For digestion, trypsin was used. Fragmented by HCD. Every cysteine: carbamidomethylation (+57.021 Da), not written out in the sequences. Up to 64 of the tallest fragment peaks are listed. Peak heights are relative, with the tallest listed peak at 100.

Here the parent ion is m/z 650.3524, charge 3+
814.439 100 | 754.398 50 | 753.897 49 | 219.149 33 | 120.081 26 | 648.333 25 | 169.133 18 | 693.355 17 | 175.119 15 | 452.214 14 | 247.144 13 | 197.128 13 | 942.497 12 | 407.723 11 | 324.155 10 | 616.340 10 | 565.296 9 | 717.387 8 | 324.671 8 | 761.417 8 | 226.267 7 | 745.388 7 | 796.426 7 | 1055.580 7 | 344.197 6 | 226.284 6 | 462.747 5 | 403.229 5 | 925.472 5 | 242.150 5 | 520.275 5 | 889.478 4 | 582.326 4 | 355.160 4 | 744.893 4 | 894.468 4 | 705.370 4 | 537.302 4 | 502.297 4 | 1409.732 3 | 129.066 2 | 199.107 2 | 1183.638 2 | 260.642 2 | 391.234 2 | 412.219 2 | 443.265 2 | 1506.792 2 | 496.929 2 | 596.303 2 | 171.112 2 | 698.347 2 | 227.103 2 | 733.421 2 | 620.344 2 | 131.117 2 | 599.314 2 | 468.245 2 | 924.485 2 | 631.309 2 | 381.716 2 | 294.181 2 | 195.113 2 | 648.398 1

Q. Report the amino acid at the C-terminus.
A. Arginine, R.

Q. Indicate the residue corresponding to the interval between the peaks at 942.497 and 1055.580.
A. Gap 113.083: leucine or isoleucine (L/I), residue mass 113.084.

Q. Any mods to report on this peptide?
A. Nope.

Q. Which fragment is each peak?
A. 175.119 -> y1, 403.229 -> y3, 502.297 -> y4, 616.340 -> y5, 717.387 -> y6, 814.439 -> y7, 407.723 -> y7++, 942.497 -> y8, 1055.580 -> y9, 1183.638 -> y10, 1409.732 -> y12, 705.370 -> y12++, 1506.792 -> y13, 753.897 -> y13++, 247.144 -> b2, 344.197 -> b3, 443.265 -> b4, 894.468 -> b8, 599.314 -> y5-NH3, 796.426 -> y7-H2O, 924.485 -> y8-H2O, 925.472 -> y8-NH3, 462.747 -> y8-H2O++, 648.333 -> y11-NH3++, 744.893 -> y13-H2O++, 745.388 -> y13-NH3++, 219.149 -> a2, 169.133 -> int(VP-CO), 171.112 -> int(PT-CO), 195.113 -> int(PP), 197.128 -> int(VP), 199.107 -> int(PT), 227.103 -> int(PE), 242.150 -> int(QL), 294.181 -> int(PVP), 324.155 -> int(PPE), 355.160 -> int(PEQ), 391.234 -> int(PVPP), 412.219 -> int(PTNV), 452.214 -> int(PPEQ), 468.245 -> int(PEQL), 520.275 -> int(PVPPE), 565.296 -> int(PPEQL), 596.303 -> int(PEQLQ), 693.355 -> int(PPEQLQ), 120.081 -> Imm-F, 754.398 -> y13++ isotope

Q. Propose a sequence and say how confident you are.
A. FVPVPPEQLQPTNVLDR, probability 99%

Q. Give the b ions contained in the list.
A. b2, b3, b4 and b8.